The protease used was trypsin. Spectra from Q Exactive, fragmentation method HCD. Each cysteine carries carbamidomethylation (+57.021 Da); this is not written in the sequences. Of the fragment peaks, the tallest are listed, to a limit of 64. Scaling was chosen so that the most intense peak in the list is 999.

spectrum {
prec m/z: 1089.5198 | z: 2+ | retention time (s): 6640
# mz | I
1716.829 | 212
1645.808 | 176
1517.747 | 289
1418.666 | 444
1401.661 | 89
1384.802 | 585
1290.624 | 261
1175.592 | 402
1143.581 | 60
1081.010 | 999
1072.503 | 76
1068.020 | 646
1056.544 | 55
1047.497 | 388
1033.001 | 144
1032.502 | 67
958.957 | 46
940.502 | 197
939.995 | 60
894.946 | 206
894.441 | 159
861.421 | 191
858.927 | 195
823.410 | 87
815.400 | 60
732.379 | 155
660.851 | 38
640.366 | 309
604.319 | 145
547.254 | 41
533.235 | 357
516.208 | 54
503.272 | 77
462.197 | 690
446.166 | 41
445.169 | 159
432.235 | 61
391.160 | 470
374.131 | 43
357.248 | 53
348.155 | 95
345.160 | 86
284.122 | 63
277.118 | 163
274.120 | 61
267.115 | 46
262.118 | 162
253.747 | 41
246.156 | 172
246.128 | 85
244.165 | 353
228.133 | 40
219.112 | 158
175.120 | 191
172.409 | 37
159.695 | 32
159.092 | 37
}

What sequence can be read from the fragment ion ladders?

Precursor (2+) at m/z 1089.5198: neutral mass 2177.025 Da.

Starting from water plus a proton (19.018), the y series reads from the C-terminus:
y1 175.120: +156.102 = R
y2 246.156: +71.036 = A
y3 432.235: +186.079 = W
y4 503.272: +71.037 = A
y5 604.319: +101.047 = T
y6 732.379: +128.060 = Q
y7 861.421: +129.042 = E
y8 1047.497: +186.076 = W
y9 1175.592: +128.095 = K
y10 1290.624: +115.032 = D
y11 1418.666: +128.042 = Q
y12 1517.747: +99.081 = V
y13 1645.808: +128.061 = Q
y14 1716.829: +71.021 = A
From the end of the y ladder to the whole peptide (MH+): 461.20 = a gap of unknown composition

b ladder, starting at 1.007 for a proton, read from the N-terminus:
b2 262.118: +261.111 = maybe F + N; order not shown
b3 391.160: +129.042 = E
b4 462.197: +71.037 = A
b5 533.235: +71.038 = A

So far the sequence reads [261.111]EAAQVQDKWEQTAWAR, with masses in place of the unread parts.

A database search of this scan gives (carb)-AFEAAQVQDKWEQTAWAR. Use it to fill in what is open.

- (carb)-AF: calculated 261.111, observed 261.111
The whole peptide comes to 2177.029 Da, against 2177.025 measured.

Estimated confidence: fairly high, 85%
Peak labels:
- y1, 175.120
- y2, 246.156
- y3, 432.235
- y4, 503.272
- y5, 604.319
- y6, 732.379
- y7, 861.421
- y8, 1047.497
- y9, 1175.592
- y10, 1290.624
- y11, 1418.666
- y12, 1517.747
- y13, 1645.808
- y13^2, 823.410
- y14, 1716.829
- y14^2, 858.927
- y15^2, 894.441
- y16^2, 958.957
- y17^2, 1032.502
- b2, 262.118
- b3, 391.160
- b4, 462.197
- b5, 533.235
- y11-NH3, 1401.661
- p-NH3^2, 1081.010
- internal QV, 228.133
- internal FE, 277.118
- internal FEA, 348.155
- imm(W), 159.092
- y15^2 isotope, 894.946
- y17^2 isotope, 1033.001